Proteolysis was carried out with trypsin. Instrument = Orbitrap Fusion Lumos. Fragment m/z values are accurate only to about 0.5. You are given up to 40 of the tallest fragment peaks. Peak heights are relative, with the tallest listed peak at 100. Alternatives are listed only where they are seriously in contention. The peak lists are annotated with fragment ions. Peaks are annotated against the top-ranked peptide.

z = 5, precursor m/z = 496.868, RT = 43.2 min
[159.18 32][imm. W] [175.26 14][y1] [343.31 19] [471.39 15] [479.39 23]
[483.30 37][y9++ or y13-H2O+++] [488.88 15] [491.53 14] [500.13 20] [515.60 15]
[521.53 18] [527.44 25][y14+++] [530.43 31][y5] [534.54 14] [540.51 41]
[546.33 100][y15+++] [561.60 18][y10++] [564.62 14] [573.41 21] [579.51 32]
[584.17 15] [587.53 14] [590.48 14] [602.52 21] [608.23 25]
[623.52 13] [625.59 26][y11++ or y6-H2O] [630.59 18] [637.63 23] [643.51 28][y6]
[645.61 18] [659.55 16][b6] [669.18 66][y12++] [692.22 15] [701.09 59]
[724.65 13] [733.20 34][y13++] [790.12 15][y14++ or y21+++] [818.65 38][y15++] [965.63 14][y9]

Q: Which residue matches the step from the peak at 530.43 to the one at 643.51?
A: Between the peaks lies a gap of 113.08, matching leucine or isoleucine (L/I), for which the residue mass is 113.08.

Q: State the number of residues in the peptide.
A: 22 residues.

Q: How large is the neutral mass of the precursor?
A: Take the m/z, subtract 1.00728, multiply what remains by 5, and you get 2479.304 Da.

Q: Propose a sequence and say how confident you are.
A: LQDTNSWGNQSKRPPKLGQIGR (very high, 99%)